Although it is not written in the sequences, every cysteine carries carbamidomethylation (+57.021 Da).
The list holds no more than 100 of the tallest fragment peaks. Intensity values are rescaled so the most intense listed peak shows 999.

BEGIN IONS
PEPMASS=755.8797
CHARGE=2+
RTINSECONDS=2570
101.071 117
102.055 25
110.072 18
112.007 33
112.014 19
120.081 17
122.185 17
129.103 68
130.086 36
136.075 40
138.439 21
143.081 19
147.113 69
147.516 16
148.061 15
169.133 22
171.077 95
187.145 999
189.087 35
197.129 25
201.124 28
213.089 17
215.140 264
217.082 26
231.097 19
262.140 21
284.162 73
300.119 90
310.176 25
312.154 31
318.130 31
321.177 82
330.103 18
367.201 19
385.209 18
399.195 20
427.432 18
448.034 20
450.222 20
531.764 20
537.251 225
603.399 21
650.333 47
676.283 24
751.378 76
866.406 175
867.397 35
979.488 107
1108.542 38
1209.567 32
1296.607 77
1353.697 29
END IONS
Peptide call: TLSTEIDTLSESSK
Confidence: 99%
Monoisotopic mass: 1509.7410 Da | Intensity explained: 81% | Cleavages seen: 11 of 13
Marked peaks: immonium E at 102.055, y(1)-H2O at 129.103, y(1)-NH3 at 130.086, y(1) at 147.113, int ST-H2O at 171.077, a(2) at 187.145, int ST at 189.087, b(2)-H2O at 197.129, int LS at 201.124, b(2) at 215.140, int DT at 217.082, int TE at 231.097, b(3)-H2O at 284.162, int STE-H2O at 300.119, int STE at 318.130, y(3) at 321.177, b(4)-H2O at 385.209, y(4) at 450.222, y(5) at 537.251, y(6) at 650.333, y(7) at 751.378, y(8) at 866.406, y(9) at 979.488, y(10) at 1108.542, y(11) at 1209.567, y(12) at 1296.607

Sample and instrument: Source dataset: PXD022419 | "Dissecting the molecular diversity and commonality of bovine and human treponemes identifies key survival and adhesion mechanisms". The sample: organism: Treponema pedis; material: cell pellet. Enzymatic digestion was performed using trypsin. Data were collected on Q Exactive.